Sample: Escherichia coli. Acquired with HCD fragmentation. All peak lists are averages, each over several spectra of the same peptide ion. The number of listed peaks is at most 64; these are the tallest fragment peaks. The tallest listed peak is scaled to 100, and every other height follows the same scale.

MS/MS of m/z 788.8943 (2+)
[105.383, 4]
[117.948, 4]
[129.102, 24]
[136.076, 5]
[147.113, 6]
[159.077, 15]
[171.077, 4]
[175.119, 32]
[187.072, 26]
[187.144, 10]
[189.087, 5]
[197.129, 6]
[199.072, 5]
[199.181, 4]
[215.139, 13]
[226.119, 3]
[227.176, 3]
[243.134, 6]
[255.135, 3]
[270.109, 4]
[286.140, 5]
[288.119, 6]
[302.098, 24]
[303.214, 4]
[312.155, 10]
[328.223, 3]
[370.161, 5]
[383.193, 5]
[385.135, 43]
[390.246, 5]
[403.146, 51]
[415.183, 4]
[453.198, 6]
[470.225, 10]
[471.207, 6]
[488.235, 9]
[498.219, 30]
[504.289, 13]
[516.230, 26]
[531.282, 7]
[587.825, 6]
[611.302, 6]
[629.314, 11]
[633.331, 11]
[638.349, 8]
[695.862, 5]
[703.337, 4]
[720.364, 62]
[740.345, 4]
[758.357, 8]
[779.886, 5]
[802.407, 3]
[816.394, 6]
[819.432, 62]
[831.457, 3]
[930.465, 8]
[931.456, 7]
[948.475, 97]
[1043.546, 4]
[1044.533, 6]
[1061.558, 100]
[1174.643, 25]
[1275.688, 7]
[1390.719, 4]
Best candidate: DADTLLEVSENSKR
Confidence in the match: 99%
Modifications: none
Calculated mass: 1575.7740 Da
Matched intensity: 87%
What each peak is:
- a2, 159.077
- y1, 175.119
- b2, 187.072
- int. TL-28, 187.144
- int. TL-18, 197.129
- int. LL-28, 199.181
- int. TL, 215.139
- int. LL, 227.176
- int. LE, 243.134
- int. ADT-18, 270.109
- int. ADT, 288.119
- b3, 302.098
- y2, 303.214
- int. TLL, 328.223
- b4-18, 385.135
- y3, 390.246
- b4, 403.146
- a5, 488.235
- b5-18, 498.219
- y4, 504.289
- b5, 516.230
- y9^2+, 531.282
- y10^2+, 587.825
- b6-18, 611.302
- b6, 629.314
- y5, 633.331
- y11^2+, 638.349
- y12^2+, 695.862
- y6-17, 703.337
- y6, 720.364
- b7-18, 740.345
- b7, 758.357
- prec-18^2+, 779.886
- y7-17, 802.407
- y7, 819.432
- y8-18, 930.465
- y8-17, 931.456
- y8, 948.475
- y9-18, 1043.546
- y9-17, 1044.533
- y9, 1061.558
- y10, 1174.643
- y11, 1275.688
- y12, 1390.719